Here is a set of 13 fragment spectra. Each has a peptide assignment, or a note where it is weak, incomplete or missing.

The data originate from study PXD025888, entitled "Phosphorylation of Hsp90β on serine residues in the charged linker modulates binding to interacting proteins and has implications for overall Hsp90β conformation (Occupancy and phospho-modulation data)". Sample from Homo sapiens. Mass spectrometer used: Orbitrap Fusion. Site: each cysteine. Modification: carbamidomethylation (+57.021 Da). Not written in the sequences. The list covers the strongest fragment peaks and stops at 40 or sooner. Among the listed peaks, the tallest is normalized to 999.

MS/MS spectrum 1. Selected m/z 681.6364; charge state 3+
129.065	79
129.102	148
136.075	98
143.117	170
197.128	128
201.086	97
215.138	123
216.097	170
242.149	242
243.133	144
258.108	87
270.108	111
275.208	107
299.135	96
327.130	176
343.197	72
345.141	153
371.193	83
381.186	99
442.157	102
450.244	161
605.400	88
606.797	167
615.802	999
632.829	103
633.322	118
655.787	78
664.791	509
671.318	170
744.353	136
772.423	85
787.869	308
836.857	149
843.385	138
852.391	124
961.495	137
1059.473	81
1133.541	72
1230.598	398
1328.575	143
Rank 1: unidentified

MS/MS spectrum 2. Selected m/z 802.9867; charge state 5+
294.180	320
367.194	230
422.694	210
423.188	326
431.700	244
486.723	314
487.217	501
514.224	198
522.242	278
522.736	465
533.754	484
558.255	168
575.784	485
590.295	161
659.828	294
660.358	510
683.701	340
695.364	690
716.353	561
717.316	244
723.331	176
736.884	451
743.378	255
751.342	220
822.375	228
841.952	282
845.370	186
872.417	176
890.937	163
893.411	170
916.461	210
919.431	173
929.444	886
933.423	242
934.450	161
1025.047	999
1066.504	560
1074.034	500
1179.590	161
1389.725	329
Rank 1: none found

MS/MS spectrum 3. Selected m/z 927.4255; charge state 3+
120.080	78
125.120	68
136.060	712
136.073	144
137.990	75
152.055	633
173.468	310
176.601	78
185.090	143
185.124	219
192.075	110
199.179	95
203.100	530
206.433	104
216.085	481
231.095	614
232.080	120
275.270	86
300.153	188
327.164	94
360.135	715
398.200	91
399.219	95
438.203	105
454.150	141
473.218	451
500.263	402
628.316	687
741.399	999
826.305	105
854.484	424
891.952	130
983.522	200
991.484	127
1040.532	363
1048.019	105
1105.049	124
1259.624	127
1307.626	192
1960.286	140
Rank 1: TEELIES(+79.97)PK(+8.01)LES(+79.97)SEGEIIQTVDR(+10.01)
Reliability: tentative, 50%
Other candidates: TEELIES(+79.97)PK(+8.01)LESS(+79.97)EGEIIQTVDR(+10.01) (tentative, 40%); TEELIESPK(+8.01)LES(+79.97)S(+79.97)EGEIIQTVDR(+10.01) (speculative, 5%)
These differ only in where the modification sits.
Annotated peaks for the leading candidate: y1 = 185.124 | a2 = 203.100 | b2 = 231.095 | y2 = 300.153 | b3 = 360.135 | y3 = 399.219 | b4 = 473.218 | y4 = 500.263 | y5 = 628.316 | y6 = 741.399 | y7 = 854.484 | y8 = 983.522 | y9 = 1040.532 | b11-H3PO4 = 1259.624

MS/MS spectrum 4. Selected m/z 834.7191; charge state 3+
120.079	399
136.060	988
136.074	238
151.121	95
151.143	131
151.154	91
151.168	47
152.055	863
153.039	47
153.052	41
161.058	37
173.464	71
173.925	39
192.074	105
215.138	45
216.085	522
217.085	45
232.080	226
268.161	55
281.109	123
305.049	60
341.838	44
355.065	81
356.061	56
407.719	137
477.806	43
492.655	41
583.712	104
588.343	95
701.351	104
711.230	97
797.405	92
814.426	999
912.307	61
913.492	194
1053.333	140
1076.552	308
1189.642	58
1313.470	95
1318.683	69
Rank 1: no peptide assigned

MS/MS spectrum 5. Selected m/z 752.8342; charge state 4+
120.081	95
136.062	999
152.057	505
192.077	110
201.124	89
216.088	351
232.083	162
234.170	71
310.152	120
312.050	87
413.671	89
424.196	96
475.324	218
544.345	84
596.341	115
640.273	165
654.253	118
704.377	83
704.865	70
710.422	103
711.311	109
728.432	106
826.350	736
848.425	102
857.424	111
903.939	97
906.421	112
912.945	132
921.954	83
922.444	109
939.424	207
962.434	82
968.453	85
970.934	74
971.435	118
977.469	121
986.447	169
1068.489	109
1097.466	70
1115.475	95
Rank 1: none found

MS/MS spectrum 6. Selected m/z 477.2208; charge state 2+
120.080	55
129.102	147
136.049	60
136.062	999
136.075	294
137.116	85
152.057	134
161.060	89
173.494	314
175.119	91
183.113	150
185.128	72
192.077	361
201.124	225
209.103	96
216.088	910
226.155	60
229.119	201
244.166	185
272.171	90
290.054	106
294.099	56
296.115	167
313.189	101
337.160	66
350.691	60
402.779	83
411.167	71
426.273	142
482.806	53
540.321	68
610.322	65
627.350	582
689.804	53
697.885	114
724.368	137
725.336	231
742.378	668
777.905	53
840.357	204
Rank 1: IDSNIS(+79.97)PK
Reliability: firm, 99%
Other candidates: -
Annotated peaks: y1-H2O = 129.102 | a2 = 201.124 | y2-H2O = 226.155 | b2 = 229.119 | y2 = 244.166 | y3-H3PO4 = 313.189 | y3 = 411.167 | y4-H3PO4 = 426.273 | y5-H3PO4 = 540.321 | y6-H3PO4 = 627.350 | y6 = 725.336 | y7-H3PO4 = 742.378 | y7 = 840.357

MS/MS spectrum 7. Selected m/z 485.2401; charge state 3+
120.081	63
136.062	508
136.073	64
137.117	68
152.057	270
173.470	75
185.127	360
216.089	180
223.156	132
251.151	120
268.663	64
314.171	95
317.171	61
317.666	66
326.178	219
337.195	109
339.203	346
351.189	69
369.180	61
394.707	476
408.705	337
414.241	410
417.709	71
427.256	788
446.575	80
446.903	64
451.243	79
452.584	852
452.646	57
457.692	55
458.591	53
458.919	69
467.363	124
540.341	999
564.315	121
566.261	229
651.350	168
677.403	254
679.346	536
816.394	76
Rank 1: DSR(+10.01)QS(+79.97)IHILER(+10.01)
Reliability: good, 90%
Other candidates: DS(+79.97)R(+10.01)QSIHILER(+10.01) (speculative, 10%)
These differ only in where the modification sits.
Annotated peaks for the leading candidate: y1 = 185.127 | int(IH-CO) = 223.156 | int(IH) = 251.151 | y2 = 314.171 | y5^2 = 339.203 | b3 = 369.180 | b7-H3PO4^2 = 408.705 | y3 = 427.256 | y10^3 = 446.903 | parent-H3PO4^3 = 452.584 | b7^2 = 457.692 | y4 = 540.341 | b5-H3PO4 = 566.261 | y5 = 677.403 | b6-H3PO4 = 679.346 | b7-H3PO4 = 816.394

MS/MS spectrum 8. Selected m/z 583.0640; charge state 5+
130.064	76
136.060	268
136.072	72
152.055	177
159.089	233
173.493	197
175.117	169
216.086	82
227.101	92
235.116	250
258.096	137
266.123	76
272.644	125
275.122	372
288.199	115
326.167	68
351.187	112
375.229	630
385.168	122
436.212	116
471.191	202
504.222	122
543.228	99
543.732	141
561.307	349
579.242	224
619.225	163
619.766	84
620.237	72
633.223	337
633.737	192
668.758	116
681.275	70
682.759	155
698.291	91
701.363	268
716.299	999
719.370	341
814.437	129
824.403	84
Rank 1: no confident match

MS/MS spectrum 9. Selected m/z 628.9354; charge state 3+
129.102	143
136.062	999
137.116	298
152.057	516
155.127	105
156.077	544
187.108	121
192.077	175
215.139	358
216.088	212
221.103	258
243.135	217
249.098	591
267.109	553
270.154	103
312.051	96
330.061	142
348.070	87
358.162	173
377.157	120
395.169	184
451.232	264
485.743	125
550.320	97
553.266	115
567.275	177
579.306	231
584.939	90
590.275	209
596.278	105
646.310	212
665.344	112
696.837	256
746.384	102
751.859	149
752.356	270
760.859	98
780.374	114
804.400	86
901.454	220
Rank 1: EHQTSAYS(+79.97)PPR(+10.01)AGQEH
Reliability: firm, 98%
Other candidates: -
Annotated peaks: y1 = 156.077 | b2-H2O = 249.098 | b2 = 267.109 | b3-H2O = 377.157 | b3 = 395.169 | y8^2 = 451.232 | y9-H3PO4^2 = 485.743 | y10-H3PO4^2 = 567.275 | parent-H3PO4^3 = 596.278 | y12-H3PO4^2 = 646.310 | y13-H3PO4^2 = 696.837 | b14-H3PO4^2 = 751.859 | b14-H3PO4^2 M+1 = 752.356 | y14-H3PO4^2 = 760.859 | y7 = 804.400 | y8 = 901.454

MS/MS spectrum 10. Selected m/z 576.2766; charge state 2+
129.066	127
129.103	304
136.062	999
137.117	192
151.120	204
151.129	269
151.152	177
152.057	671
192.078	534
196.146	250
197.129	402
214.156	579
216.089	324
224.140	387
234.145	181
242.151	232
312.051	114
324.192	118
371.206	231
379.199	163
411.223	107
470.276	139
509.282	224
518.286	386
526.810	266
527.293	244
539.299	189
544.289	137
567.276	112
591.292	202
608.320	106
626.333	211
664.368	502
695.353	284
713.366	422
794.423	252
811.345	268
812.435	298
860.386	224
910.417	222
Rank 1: QLVSSS(+79.97)VHSK
Reliability: good, 85%
Other candidates: QLVSS(+79.97)SVHSK (speculative, 15%)
These differ only in where the modification sits.
Annotated peaks for the leading candidate: y1-H2O = 129.103 | a2 = 214.156 | b2-H2O = 224.140 | y2 = 234.145 | b2 = 242.151 | b3-NH3 = 324.192 | y3 = 371.206 | b4-NH3 = 411.223 | y4 = 470.276 | parent-H3PO4^2 = 527.293 | y5-H3PO4 = 539.299 | parent-H2O^2 = 567.276 | y6-H3PO4 = 626.333 | y7-H3PO4 = 713.366 | y7 = 811.345 | y8-H3PO4 = 812.435 | y8 = 910.417

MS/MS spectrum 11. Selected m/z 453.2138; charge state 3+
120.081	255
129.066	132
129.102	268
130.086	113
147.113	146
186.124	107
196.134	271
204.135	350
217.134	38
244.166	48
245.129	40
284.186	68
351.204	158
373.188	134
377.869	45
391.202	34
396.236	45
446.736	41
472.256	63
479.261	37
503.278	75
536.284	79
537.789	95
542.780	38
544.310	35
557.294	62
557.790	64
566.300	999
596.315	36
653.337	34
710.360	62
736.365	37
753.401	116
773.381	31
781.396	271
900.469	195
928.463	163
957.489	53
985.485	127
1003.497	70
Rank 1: GAGS(+79.97)IREAGGAFGK
Reliability: firm, 99%
Other candidates: -
Annotated peaks: imm(F) = 120.081 | b2 = 129.066 | y1-H2O = 129.102 | y1-NH3 = 130.086 | y1 = 147.113 | y2-H2O = 186.124 | y2 = 204.135 | y3 = 351.204 | b9-H3PO4^2 = 391.202 | y9^2 = 446.736 | y5 = 479.261 | y10^2 = 503.278 | y6 = 536.284 | y11-H3PO4^2 = 537.789 | y12-H3PO4^2 = 566.300 | b7-H3PO4 = 653.337 | y8 = 736.365 | b9-H3PO4 = 781.396

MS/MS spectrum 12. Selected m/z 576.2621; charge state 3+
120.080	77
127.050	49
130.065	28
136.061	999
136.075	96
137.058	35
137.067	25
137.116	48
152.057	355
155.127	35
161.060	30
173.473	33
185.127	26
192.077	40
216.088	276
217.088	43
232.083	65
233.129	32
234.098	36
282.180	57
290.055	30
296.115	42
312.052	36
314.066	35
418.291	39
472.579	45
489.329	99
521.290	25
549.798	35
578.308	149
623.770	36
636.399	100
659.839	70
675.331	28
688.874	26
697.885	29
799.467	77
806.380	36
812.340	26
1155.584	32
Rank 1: S(+79.97)SGPYGGGGQYFAK(+8.01)PR(+10.01)
Reliability: tentative, 50%
Other candidates: SS(+79.97)GPYGGGGQYFAK(+8.01)PR(+10.01) (tentative, 50%)
These differ only in where the modification sits.
Annotated peaks for the leading candidate: imm(F) = 120.080 | imm(Y) = 136.075 | y1 = 185.127 | y2 = 282.180 | y3 = 418.291 | y13^3 = 472.579 | y4 = 489.329 | y9^2 = 521.290 | y10^2 = 549.798 | y11^2 = 578.308 | y5 = 636.399 | y12^2 = 659.839 | y6 = 799.467 | y11 = 1155.584

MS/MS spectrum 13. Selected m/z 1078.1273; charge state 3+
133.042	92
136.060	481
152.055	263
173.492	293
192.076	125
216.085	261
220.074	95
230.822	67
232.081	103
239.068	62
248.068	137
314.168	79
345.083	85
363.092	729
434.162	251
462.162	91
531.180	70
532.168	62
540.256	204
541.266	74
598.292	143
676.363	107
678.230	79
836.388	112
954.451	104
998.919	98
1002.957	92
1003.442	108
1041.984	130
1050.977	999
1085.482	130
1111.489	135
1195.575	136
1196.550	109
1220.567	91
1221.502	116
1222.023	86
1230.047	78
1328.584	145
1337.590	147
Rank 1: unknown